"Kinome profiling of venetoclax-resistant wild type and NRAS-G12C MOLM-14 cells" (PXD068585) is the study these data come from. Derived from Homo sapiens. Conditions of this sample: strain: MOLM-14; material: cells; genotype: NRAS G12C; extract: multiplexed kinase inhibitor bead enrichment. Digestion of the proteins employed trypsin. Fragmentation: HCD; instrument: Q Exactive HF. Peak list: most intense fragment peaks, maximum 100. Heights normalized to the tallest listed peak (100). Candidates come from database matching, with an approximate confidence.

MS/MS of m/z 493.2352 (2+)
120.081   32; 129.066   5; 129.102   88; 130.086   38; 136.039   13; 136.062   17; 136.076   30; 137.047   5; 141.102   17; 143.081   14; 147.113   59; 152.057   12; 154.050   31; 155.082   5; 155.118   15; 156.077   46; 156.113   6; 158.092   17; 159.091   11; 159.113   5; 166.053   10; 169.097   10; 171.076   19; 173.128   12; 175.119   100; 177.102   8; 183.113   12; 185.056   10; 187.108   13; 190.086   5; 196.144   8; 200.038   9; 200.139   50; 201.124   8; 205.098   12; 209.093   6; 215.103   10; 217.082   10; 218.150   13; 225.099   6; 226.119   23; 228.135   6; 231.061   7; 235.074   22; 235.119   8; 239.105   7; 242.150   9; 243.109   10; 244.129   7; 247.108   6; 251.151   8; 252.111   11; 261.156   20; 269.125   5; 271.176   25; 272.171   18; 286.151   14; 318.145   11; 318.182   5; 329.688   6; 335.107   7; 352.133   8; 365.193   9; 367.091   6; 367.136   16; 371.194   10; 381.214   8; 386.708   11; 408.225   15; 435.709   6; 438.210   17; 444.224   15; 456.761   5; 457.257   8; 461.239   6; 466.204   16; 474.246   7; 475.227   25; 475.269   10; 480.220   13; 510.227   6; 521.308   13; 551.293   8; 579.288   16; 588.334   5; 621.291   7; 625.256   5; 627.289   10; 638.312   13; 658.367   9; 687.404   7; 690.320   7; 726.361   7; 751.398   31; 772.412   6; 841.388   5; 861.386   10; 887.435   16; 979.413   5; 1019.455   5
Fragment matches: y1-H2O at 129.102 | y1-NH3 at 130.086 | Y immonium at 136.076 | y1 at 147.113 | b2-CH4SO at 171.076 | y2-H2O at 200.139 | y2-NH3 at 201.124 | y2 at 218.150 | b2 at 235.074 | y3 at 381.214 | precursor-CH4SO 2+ at 461.239 | y5-NH3 at 621.291 | y5 at 638.312 | y6 at 751.398
Candidate: SM[Oxidation]LQEYAK
Reliability: secure
Mods: oxidation on M2 | Formula: C42H68N10O15S | Monoisotopic mass: 984.4586 Da | Precursor error: -2.8 ppm | Matched intensity: 27% | Bonds covered: 5 of 7 | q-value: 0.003 | From protein: Exportin-2 (CSE1L, P55060) | Residues: 411-418 | Peptide ends: one end was not made by the enzyme | Residues the ladder does not order: S1-M2, Q4-E5